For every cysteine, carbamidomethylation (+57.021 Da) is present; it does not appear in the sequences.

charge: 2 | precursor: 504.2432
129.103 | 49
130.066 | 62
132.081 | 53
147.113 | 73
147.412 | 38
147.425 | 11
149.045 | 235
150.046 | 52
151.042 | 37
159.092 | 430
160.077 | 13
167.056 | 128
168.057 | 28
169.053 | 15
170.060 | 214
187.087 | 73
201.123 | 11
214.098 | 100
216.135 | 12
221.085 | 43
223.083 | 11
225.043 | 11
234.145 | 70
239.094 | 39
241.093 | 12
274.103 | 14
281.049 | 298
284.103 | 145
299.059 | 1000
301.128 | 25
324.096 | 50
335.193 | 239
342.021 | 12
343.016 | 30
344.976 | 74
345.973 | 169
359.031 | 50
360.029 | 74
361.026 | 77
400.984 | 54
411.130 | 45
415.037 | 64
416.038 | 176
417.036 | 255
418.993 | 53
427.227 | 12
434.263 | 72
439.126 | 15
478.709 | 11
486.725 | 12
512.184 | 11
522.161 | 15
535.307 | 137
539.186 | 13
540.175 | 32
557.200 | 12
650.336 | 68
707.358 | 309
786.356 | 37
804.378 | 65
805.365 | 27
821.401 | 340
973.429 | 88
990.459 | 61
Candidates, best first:
- WNGDTVTSK | 0.99
PTMs: none
Error: -0.1 ppm
Cleavages seen: 8 of 8
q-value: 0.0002
Order not shown by the fragments: none
Assigned peaks:
159.09	Imm-W
821.40	y8
707.36	y7
335.19	y3
284.10	b2-17
535.31	y5
147.11	y1
434.26	y4
234.15	y2
650.34	y6
804.38	y8-17
129.10	y1-18
301.13	b2
274.10	internal-GDT
216.14	y2-18
557.20	b5-17

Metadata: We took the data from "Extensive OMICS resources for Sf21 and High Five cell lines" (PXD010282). The study covers Spodoptera frugiperda and Trichoplusia ni. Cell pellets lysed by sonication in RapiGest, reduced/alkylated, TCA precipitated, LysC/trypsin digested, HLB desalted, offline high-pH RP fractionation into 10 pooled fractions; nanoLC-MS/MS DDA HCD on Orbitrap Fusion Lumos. Sample conditions: strain: High Five; material: cells; extract: tryptic peptides, high pH reversed-phase prefractionated; method: MaxQuant Andromeda peak list, HCD FTMS. Protease: trypsin. Fragments with a clear isotope pattern were recalculated as singly charged ions.